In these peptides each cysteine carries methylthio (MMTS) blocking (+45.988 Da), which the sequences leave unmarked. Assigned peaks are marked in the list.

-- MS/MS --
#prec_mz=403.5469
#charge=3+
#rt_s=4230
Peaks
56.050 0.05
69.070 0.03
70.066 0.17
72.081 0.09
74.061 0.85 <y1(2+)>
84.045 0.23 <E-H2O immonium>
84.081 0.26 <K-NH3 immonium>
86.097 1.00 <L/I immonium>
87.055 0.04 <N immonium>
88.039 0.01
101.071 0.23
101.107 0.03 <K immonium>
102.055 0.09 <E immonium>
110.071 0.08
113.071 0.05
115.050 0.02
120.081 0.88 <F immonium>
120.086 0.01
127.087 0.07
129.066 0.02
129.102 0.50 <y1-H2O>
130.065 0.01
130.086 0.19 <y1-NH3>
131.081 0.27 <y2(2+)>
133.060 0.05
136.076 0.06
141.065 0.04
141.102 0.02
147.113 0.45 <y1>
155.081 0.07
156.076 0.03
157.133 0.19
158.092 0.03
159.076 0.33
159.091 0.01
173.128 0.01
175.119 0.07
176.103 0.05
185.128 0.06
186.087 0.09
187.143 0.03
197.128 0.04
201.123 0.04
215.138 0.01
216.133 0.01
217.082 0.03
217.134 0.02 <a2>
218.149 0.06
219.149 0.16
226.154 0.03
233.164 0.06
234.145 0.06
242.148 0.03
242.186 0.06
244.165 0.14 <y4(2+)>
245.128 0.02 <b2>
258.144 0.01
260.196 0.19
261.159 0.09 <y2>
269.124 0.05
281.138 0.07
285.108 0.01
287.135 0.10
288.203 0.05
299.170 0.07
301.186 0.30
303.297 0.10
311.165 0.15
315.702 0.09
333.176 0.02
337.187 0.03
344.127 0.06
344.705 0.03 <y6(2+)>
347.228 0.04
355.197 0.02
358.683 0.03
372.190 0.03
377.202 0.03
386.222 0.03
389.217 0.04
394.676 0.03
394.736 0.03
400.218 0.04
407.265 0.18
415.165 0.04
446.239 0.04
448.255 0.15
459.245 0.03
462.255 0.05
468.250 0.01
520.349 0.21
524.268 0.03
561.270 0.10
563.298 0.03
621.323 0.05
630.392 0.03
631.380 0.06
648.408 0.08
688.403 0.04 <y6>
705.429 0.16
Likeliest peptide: LMEFNSLINK [0.25]
Precursor neutral mass: 1207.619 Da
Looks chimeric with: TGQLFLK, charge 2, m/z 403.74; its peaks: b2 159.076, y2 260.196, b3 287.135, b4 400.218, y3 407.265, y4 520.349, y5 648.408, y6 705.429

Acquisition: Source organism: Mus musculus. Recorded for this sample: strain: TSGFP trophoblast stem cell line; material: trophoblast stem cells; genotype: Tbl1x-3xFlag overexpression; treatment: PD0325901; dose: 3 µM; extract: anti-FLAG co-immunoprecipitation of nuclear extract, on-bead digest; method: Q Exactive HF. For digestion, trypsin was used. Which fragmentation method? HCD.